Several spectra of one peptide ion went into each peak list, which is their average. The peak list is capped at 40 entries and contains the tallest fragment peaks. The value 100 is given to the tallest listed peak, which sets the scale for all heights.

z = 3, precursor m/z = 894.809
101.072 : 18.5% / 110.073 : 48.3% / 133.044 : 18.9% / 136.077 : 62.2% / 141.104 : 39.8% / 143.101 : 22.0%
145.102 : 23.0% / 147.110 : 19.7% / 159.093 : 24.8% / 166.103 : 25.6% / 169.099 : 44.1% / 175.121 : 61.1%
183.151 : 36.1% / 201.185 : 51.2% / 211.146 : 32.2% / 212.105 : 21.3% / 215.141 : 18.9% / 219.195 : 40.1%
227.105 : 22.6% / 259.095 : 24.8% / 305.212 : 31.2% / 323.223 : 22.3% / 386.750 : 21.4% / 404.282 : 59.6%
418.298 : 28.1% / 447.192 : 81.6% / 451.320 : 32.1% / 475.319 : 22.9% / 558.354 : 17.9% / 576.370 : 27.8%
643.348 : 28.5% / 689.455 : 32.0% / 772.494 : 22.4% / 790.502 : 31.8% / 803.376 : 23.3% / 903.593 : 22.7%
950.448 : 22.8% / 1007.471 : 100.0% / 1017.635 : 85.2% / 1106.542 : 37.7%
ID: (itraq8)-VATITLNPAYDLVGFC(cam)PEIER, confident, 99%
Monoisotopic mass: 2681.4041 Da; Share of listed intensity explained: 67%; Bond coverage: 13 of 20; Source protein: 1-phosphofructokinase (fruK, P0AEW9); Location: 5-25; Protein's organism: Escherichia coli
Annotated peaks:
y1: 175.121
y5: 643.348
y6: 803.376
y7: 950.448
y8: 1007.471
y9: 1106.542
b1: 404.282
b2: 475.319
b3: 576.370
b4: 689.455
b5: 790.502
b6: 903.593
b7: 1017.635
b3-18: 558.354
b5-18: 772.494
int(PA-28): 141.104
int(PA): 169.099
int(NP): 212.105
int(TI): 215.141
int(PE): 227.105
int(PAYD): 447.192
imm. C(cam): 133.044
imm. Y: 136.077
intact tag: 305.212

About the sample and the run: Derived from Escherichia coli. Acquired with HCD fragmentation.